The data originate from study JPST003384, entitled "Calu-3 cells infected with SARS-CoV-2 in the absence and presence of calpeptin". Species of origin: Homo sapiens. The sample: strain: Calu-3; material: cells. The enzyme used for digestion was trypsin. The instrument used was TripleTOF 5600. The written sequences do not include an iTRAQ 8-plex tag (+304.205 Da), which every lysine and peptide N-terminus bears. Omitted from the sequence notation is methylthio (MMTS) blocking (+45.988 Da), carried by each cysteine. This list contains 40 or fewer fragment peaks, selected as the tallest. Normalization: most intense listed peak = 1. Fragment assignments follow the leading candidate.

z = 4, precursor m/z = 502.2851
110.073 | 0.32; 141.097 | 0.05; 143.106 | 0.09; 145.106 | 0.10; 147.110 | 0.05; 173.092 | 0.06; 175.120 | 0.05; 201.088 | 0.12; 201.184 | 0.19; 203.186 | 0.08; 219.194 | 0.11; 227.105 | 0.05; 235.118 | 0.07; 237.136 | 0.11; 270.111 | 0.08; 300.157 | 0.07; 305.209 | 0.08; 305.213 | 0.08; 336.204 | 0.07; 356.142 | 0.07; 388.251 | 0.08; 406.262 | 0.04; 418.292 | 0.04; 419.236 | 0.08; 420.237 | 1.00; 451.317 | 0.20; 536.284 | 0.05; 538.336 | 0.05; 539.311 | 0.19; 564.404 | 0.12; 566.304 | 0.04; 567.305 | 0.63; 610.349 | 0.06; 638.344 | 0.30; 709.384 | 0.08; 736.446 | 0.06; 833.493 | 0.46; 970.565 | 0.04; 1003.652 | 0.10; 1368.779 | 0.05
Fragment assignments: 451.317 (y1 +K), 564.404 (y2 +L), 736.446 (y4 +GD), 833.493 (y5 +P), 970.565 (y6 +H), 1368.779 (y10), 420.237 (b1 +D), 567.305 (b2 +F), 638.344 (b3 +A), 709.384 (b4 +A), 539.311 (a2), 610.349 (a3), 173.092 (int(AE-28)), 201.088 (int(AE)), 235.118 (int(HP)), 237.136 (int(VH)), 300.157 (int(AEV)), 336.204 (int(VVH)), 110.073 (imm H), 305.213 (tag ion)
Assignment: DFAAEVVHPGDLK
Confidence: almost certain, 99%
Other contenders: none close
Modifications: only the fixed ones
Chemical formula: C77[13C]14H144N22[15N]2O26
Backbone bonds with an ion: 9 of 12
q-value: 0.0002
From protein: Tyrosine--tRNA ligase, cytoplasmic (YARS1, P54577)
Measured neutral mass: 2005.111 Da